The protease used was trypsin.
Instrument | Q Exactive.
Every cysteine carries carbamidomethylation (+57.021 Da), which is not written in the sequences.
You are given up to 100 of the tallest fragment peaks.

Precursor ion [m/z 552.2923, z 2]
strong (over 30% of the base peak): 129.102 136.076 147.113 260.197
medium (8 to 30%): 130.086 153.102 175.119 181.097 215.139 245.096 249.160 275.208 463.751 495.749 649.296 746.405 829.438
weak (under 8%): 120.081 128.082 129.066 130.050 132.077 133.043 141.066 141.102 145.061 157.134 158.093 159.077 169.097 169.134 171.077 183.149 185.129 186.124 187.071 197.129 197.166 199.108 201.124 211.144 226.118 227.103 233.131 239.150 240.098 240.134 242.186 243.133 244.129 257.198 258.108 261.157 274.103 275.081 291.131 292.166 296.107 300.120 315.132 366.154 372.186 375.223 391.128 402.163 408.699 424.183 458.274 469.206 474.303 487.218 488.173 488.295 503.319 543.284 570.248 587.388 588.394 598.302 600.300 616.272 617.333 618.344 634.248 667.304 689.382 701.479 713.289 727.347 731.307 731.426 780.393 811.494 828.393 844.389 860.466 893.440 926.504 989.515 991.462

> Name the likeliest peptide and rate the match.
IPM(ox)GADKDIK
Certainty: firm

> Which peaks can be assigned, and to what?
y1+ (147.113) | y2+ (260.197) | y3+ (375.223) | y4+ (503.319) | y5+ (618.344) | y6+ (689.382) | y7+ (746.405) | y8+ (893.440) | y9++ (495.749) | b2+ (211.144) | b8+ (844.389) | y1-H2O+ (129.102) | y1-NH3+ (130.086) | y2-H2O+ (242.186) | y8-CH4SO+ (829.438) | y9-CH4SO++ (463.751) | b8-CH4SO+ (780.393) | a2+ (183.149) | p-H2O++ (543.284) | int(GADK) (372.186) | int(M(ox)GAD) (391.128) | int(PM(ox)GADK) (616.272)

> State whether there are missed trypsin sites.
Number missed: 1, directly after K7.

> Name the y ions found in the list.
y1, y2, y3, y4, y5, y6, y7, y8 and y9.

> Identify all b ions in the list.
b2 and b8.

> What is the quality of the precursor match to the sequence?
The m/z should be 552.2919 in theory, so the error is +0.7 ppm.